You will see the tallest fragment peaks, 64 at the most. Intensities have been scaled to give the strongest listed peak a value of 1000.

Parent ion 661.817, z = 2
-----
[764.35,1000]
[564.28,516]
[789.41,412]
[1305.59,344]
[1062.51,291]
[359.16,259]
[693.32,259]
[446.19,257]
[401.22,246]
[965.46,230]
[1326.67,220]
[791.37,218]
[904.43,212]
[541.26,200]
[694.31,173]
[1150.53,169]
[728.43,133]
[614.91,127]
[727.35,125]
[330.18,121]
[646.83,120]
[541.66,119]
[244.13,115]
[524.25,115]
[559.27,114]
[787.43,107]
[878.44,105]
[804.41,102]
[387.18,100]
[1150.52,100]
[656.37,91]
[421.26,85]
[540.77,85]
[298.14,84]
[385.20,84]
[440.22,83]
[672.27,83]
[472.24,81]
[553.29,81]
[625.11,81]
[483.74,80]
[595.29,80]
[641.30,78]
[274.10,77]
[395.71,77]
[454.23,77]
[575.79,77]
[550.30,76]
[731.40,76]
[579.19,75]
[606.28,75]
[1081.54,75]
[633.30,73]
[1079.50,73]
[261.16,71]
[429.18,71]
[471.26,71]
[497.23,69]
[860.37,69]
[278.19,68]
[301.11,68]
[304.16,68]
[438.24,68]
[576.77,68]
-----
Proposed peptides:
1. TAADSLAEYPER	confident, 99%
Calculated monoisotopic mass: 1321.6150 Da
Cleavages seen: 9 of 11
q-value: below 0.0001
From protein: Toxin RelE2 (relE2, Q9A5D7)
Taxon: Caulobacter vibrioides
Measured neutral mass: 1321.619 Da
Peak annotations:
ion	m/z
y6	764.35
y4	564.28
b4	359.16
y5	693.32
b5	446.19
y3	401.22
b6-H2O	541.26
y10	1150.53
b3	244.13
b6	559.27
y9	1079.50
y2	304.16

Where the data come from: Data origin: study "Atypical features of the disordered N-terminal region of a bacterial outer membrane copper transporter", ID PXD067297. organism=Caulobacter vibrioides NA1000. Sample conditions: strain: NA1000; medium: PYE. For digestion, trypsin was used. Data were collected on timsTOF Pro.